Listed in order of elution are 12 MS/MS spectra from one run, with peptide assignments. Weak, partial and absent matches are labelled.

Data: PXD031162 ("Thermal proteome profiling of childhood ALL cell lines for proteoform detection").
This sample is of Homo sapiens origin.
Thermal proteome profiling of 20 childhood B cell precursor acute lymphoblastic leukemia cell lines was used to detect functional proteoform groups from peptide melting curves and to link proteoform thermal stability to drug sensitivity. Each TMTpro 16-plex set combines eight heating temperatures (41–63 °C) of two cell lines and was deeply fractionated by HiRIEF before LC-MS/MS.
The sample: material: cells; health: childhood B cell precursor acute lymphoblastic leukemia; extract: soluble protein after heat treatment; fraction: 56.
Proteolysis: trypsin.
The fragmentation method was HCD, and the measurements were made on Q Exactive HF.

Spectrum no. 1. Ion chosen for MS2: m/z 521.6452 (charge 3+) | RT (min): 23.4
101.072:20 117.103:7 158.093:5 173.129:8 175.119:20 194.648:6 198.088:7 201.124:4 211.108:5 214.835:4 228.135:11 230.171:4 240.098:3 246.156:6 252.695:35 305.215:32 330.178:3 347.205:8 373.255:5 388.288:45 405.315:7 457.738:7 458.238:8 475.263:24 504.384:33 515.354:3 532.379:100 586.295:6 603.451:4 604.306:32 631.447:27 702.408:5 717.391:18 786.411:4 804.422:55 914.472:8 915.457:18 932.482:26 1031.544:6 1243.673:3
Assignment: [TMTpro]-KVVQSLEQTAR - about even, 50%; or K[TMTpro]VVQSLEQTAR - about even, 45%
Annotated peaks (first sequence): [(101.072, "immonium Q"), (158.093, "y1-NH3"), (173.129, "internal SL-CO"), (175.119, "y1"), (201.124, "internal SL"), (228.135, "internal VQ"), (246.156, "y2"), (305.215, "intact tag"), (330.178, "y3-NH3"), (347.205, "y3"), (405.315, "a1"), (457.738, "y8-H2O^2"), (458.238, "y4-NH3"), (475.263, "y4"), (504.384, "a2"), (515.354, "b2-NH3"), (532.379, "b2"), (586.295, "y5-H2O"), (603.451, "a3"), (604.306, "y5"), (631.447, "b3"), (717.391, "y6"), (786.411, "y7-H2O"), (804.422, "y7"), (914.472, "y8-H2O"), (915.457, "y8-NH3"), (932.482, "y8"), (1031.544, "y9")]

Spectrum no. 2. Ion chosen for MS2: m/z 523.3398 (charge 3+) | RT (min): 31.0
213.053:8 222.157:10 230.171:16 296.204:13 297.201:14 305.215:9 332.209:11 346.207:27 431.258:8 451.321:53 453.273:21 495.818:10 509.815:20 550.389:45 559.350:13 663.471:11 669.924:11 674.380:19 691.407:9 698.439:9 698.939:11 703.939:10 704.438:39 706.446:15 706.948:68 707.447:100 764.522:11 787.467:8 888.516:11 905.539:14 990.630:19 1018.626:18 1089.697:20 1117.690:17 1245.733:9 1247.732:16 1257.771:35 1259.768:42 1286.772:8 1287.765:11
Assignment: unknown

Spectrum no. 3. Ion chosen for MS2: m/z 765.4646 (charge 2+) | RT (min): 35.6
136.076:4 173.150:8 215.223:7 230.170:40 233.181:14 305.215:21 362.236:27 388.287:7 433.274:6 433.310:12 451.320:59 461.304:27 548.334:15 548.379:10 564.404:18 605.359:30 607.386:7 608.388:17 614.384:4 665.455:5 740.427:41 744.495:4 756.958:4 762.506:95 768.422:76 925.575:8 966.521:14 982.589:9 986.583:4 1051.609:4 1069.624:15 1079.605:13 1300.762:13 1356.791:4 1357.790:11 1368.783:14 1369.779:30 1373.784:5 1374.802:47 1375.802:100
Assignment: [TMTpro]-GVSGYPTLK[TMTpro] - almost certain, 99%
Annotated peaks: [(136.076, "immonium Y"), (305.215, "intact tag"), (362.236, "b1"), (433.310, "a2"), (451.320, "y1"), (461.304, "b2"), (548.334, "b3"), (564.404, "y2"), (605.359, "b4"), (665.455, "y3"), (740.427, "a5"), (744.495, "y4-H2O"), (762.506, "y4"), (768.422, "b5"), (925.575, "y5"), (966.521, "b7"), (982.589, "y6"), (1051.609, "y7-H2O"), (1069.624, "y7"), (1079.605, "b8")]

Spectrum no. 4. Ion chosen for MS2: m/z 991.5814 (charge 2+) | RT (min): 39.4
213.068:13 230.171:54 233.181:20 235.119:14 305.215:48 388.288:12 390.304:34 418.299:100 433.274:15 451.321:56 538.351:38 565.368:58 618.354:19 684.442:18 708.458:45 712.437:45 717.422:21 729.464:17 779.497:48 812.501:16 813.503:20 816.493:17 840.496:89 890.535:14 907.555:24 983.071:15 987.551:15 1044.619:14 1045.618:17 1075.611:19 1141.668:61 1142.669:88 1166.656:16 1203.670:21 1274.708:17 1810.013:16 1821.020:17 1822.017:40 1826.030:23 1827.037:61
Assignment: [TMTpro]-LFFQPHQAGLSK[TMTpro] at M+1 - almost certain, 99%
Annotated peaks: [(235.119, "internal PH"), (305.215, "intact tag"), (390.304, "a1"), (418.299, "b1"), (451.321, "y1"), (538.351, "y2"), (565.368, "b2"), (684.442, "a3"), (708.458, "y4"), (712.437, "b3"), (779.497, "y5"), (812.501, "a4"), (813.503, "a4+i"), (840.496, "b4"), (890.535, "y6-NH3"), (907.555, "y6"), (1044.619, "y7"), (1045.618, "y7+i"), (1141.668, "y8"), (1142.669, "y8+i")]

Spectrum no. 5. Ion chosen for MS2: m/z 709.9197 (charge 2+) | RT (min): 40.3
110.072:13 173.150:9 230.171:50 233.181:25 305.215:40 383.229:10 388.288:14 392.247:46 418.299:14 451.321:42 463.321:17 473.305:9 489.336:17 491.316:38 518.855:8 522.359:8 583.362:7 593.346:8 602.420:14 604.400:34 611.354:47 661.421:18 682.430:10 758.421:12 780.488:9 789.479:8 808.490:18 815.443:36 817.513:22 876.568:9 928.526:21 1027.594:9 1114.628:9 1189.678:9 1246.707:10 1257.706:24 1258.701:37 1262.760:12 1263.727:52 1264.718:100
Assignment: [TMTpro]-SVLGFC[Carbamidomethyl]K[TMTpro] - almost certain, 99%
Annotated peaks: [(305.215, "intact tag"), (392.247, "b1"), (451.321, "y1"), (463.321, "a2"), (473.305, "b2-H2O"), (491.316, "b2"), (604.400, "b3"), (611.354, "y2"), (661.421, "b4"), (758.421, "y3"), (808.490, "b5"), (815.443, "y4"), (928.526, "y5"), (1027.594, "y6")]

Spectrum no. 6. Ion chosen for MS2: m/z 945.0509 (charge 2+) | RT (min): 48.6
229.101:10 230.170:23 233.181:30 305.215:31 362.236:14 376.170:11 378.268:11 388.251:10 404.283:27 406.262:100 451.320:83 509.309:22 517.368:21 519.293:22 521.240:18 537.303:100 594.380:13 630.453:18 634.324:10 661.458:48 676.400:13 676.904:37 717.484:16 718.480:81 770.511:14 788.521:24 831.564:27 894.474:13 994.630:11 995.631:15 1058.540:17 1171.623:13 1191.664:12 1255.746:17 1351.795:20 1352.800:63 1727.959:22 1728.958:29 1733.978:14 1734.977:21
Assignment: [TMTpro]-TMPPYYLGPLK[TMTpro] at M+1 - almost certain, 99%
Annotated peaks: [(229.101, "internal MP"), (305.215, "intact tag"), (378.268, "a1"), (406.262, "b1"), (451.320, "y1"), (509.309, "a2"), (519.293, "b2-H2O"), (521.240, "internal PPYY"), (537.303, "b2"), (634.324, "internal PPYYL"), (661.458, "y3"), (676.400, "y9^2"), (676.904, "y9^2+i"), (718.480, "y4"), (831.564, "y5"), (894.474, "b5"), (994.630, "y6"), (995.631, "y6+i"), (1351.795, "y9"), (1352.800, "y9+i")]

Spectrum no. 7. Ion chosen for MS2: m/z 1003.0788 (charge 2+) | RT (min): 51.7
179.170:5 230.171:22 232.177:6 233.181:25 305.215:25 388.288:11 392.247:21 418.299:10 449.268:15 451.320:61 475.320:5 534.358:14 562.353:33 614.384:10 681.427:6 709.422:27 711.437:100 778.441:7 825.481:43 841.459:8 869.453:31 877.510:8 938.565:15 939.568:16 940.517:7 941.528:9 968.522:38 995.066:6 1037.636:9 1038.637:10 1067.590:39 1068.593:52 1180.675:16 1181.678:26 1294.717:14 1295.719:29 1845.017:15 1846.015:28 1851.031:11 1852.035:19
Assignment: [TMTpro]-SGLFC[Carbamidomethyl]VVINPYK[TMTpro] - almost certain, 99%
Annotated peaks: [(305.215, "intact tag"), (392.247, "b1"), (449.268, "b2"), (451.320, "y1"), (534.358, "a3"), (562.353, "b3"), (614.384, "y2"), (681.427, "a4"), (709.422, "b4"), (711.437, "y3"), (825.481, "y4"), (841.459, "a5"), (869.453, "b5"), (938.565, "y5"), (939.568, "y5+i"), (968.522, "b6"), (1037.636, "y6"), (1038.637, "y6+i"), (1067.590, "b7"), (1068.593, "b7+i"), (1180.675, "b8"), (1294.717, "b9")]

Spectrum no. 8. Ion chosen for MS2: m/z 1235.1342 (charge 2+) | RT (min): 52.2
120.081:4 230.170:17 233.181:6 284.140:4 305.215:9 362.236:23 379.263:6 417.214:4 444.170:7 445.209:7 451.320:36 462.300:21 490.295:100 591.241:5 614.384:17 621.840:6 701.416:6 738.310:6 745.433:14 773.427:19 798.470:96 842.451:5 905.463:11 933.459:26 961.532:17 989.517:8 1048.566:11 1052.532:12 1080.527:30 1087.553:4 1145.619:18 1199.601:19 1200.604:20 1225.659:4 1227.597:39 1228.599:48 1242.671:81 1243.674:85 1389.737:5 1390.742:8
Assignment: [TMTpro]-GQPWC[Carbamidomethyl]FFPPSYPSYK[TMTpro] - almost certain, 99%
Annotated peaks: [(120.081, "immonium F"), (284.140, "internal PW"), (305.215, "intact tag"), (362.236, "b1"), (444.170, "internal PWC[Carbamidomethyl]"), (445.209, "internal PPSY"), (451.320, "y1"), (462.300, "a2"), (490.295, "b2"), (591.241, "internal PWC[Carbamidomethyl]F"), (614.384, "y2"), (621.840, "y8^2"), (701.416, "y3"), (738.310, "internal PWC[Carbamidomethyl]FF"), (745.433, "a4"), (773.427, "b4"), (798.470, "y4"), (905.463, "a5"), (933.459, "b5"), (961.532, "y5"), (1048.566, "y6"), (1052.532, "a6"), (1080.527, "b6"), (1145.619, "y7"), (1199.601, "a7"), (1200.604, "a7+i"), (1227.597, "b7"), (1228.599, "b7+i"), (1242.671, "y8"), (1243.674, "y8+i"), (1389.737, "y9"), (1390.742, "y9+i")]

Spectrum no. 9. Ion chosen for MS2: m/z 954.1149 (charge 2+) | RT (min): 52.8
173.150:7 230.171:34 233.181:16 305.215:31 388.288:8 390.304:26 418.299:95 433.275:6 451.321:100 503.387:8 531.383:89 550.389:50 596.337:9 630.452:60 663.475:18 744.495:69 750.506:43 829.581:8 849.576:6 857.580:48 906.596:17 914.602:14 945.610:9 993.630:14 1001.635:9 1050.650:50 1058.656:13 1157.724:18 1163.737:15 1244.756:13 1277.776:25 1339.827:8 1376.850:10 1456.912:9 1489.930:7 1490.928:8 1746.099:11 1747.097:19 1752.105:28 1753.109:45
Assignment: [TMTpro]-LLVNIGSGVSIVK[TMTpro] - almost certain, 99%
Annotated peaks: [(305.215, "intact tag"), (390.304, "a1"), (418.299, "b1"), (451.321, "y1"), (503.387, "a2"), (531.383, "b2"), (550.389, "y2"), (630.452, "b3"), (663.475, "y3"), (744.495, "b4"), (750.506, "y4"), (829.581, "a5"), (849.576, "y5"), (857.580, "b5"), (906.596, "y6"), (914.602, "b6"), (945.610, "parent-NH3^2"), (993.630, "y7"), (1001.635, "b7"), (1050.650, "y8"), (1058.656, "b8"), (1157.724, "b9"), (1163.737, "y9"), (1244.756, "b10"), (1277.776, "y10"), (1339.827, "b11-H2O"), (1376.850, "y11"), (1456.912, "b12"), (1489.930, "y12"), (1490.928, "y12+i")]

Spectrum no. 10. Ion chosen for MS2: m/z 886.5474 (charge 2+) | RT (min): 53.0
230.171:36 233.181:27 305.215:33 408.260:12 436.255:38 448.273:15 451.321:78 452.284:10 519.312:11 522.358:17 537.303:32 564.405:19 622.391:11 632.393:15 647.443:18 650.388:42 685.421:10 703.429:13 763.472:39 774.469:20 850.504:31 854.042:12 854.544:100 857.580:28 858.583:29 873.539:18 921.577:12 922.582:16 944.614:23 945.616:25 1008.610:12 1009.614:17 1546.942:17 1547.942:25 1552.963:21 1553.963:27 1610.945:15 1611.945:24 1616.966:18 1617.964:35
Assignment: [TMTpro]-MTLISPLM[Oxidation]LK[TMTpro] at M+1 - highly likely, 90%
Annotated peaks: [(305.215, "intact tag"), (408.260, "a1"), (436.255, "b1"), (451.321, "y1"), (537.303, "b2"), (564.405, "y2"), (622.391, "a3"), (647.443, "y3-CH4SO"), (650.388, "b3"), (763.472, "b4"), (850.504, "b5"), (854.042, "parent-CH4SO^2"), (854.544, "parent-CH4SO^2+i"), (857.580, "y5-CH4SO"), (858.583, "y5-CH4SO+i"), (921.577, "y5"), (922.582, "y5+i"), (944.614, "y6-CH4SO"), (945.616, "y6-CH4SO+i"), (1008.610, "y6"), (1009.614, "y6+i")]

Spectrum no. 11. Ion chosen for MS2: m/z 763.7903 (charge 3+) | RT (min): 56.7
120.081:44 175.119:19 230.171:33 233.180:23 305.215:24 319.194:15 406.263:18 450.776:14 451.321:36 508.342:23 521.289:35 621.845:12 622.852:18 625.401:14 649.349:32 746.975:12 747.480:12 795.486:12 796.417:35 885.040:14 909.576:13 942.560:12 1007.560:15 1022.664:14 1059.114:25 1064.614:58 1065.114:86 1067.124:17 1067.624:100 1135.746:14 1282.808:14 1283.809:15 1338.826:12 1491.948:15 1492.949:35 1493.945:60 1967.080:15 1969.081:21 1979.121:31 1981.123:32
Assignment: [TMTpro]-TDQFPLFLIIMGK[TMTpro]R at M+2 - more likely than not, 80%
Annotated peaks: [(120.081, "immonium F"), (175.119, "y1"), (305.215, "intact tag"), (406.263, "b1"), (521.289, "b2"), (649.349, "b3"), (795.486, "y4"), (796.417, "b4"), (1491.948, "y10"), (1492.949, "y10+i"), (1493.945, "y10+2i")]

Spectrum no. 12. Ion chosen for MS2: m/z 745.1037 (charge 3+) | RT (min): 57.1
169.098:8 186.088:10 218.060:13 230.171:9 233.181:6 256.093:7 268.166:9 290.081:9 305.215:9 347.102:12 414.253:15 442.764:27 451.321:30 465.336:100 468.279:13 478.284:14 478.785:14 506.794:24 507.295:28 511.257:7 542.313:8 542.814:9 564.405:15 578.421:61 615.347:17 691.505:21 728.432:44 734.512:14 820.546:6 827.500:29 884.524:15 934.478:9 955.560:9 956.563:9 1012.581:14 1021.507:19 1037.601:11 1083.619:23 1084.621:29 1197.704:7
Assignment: no confident match